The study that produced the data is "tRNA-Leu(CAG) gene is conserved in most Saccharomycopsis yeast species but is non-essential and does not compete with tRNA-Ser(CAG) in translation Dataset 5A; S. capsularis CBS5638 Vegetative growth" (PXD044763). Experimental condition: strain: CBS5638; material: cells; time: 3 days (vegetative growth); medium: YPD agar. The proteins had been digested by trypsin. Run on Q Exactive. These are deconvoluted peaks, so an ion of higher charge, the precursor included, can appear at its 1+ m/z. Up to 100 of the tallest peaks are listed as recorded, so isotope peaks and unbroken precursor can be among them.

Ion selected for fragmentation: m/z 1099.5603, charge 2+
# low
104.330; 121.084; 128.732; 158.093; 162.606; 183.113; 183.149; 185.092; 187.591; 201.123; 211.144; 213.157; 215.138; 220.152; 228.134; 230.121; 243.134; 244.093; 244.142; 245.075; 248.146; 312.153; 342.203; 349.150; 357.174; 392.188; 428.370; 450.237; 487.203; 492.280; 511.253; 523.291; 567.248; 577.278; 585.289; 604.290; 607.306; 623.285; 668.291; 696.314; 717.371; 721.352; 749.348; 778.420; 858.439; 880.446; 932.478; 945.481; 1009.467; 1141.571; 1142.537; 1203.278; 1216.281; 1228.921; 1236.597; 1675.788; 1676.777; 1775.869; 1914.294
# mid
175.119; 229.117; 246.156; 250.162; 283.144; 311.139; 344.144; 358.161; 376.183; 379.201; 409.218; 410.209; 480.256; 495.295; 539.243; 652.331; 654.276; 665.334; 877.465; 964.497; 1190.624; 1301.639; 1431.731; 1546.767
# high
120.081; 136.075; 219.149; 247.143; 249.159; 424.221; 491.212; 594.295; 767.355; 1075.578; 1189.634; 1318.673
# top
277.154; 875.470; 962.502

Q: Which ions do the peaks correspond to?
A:
- 175.12: y1+
- 246.16: y2+
- 409.22: y3+
- 480.26: y4+
- 594.30: y5+
- 665.33: y6+
- 778.42: y7+
- 875.47: y8+
- 962.50: y9+
- 1075.58: y10+
- 1189.63: y11+
- 1318.67: y12+
- 1546.77: y14+
- 277.15: b2+
- 424.22: b3+
- 523.29: b4+
- 652.33: b5+
- 767.36: b6+
- 880.45: b7+
- 1236.60: b10+
- 158.09: y1-NH3+
- 392.19: y3-NH3+
- 577.28: y5-NH3+
- 858.44: y8-NH3+
- 945.48: y9-NH3+
- 1301.64: y12-NH3+
- 749.35: b6-H2O+
- 249.16: a2+
- 495.30: a4+
- 183.11: LS-H2O internal
- 183.15: PL-CO internal
- 185.09: SP internal
- 201.12: LS internal
- 211.14: PL internal
- 215.14: IE-CO internal
- 219.15: FV-CO internal
- 228.13: NL internal
- 229.12: VQ[+0.9840] internal
- 243.13: IE internal
- 244.09: EN internal
- 245.08: Q[+0.9840]D internal
- 247.14: FV internal
- 283.14: YF-CO internal
- 311.14: YF internal
- 344.14: VQ[+0.9840]D internal
- 349.15: NAY internal
- 357.17: IEN internal
- 358.16: Q[+0.9840]DI internal
- 376.18: FVQ[+0.9840] internal
- 410.21: YFV internal
- 487.20: Q[+0.9840]DIE internal
- 491.21: FVQ[+0.9840]D internal
- 120.08: F immonium
- 136.08: Y immonium
- 121.08: F immonium isotope
- 220.15: FV-CO internal isotope
- 230.12: VQ[+0.9840] internal isotope
- 248.15: FV internal isotope
- 250.16: a2+ isotope

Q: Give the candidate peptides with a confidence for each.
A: IYFVQ[+0.9840]DIENLSPLANAYAR
P(correct): 0.99

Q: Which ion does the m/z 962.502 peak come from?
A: m/z 962.502, ion y9+, the last 9 residues (SPLANAYAR), charge 1+.

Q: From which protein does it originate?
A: Bifunctional phosphoribosylaminoimidazolecarboxamide formyltransferase/IMP cyclohydrolase (DASC09_018750, A0AAV5QJJ6, Saccharomycopsis crataegensis), residues 283 to 301.

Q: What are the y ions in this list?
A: y1, y2, y3, y4, y5, y6, y7, y8, y9, y10, y11, y12 and y14.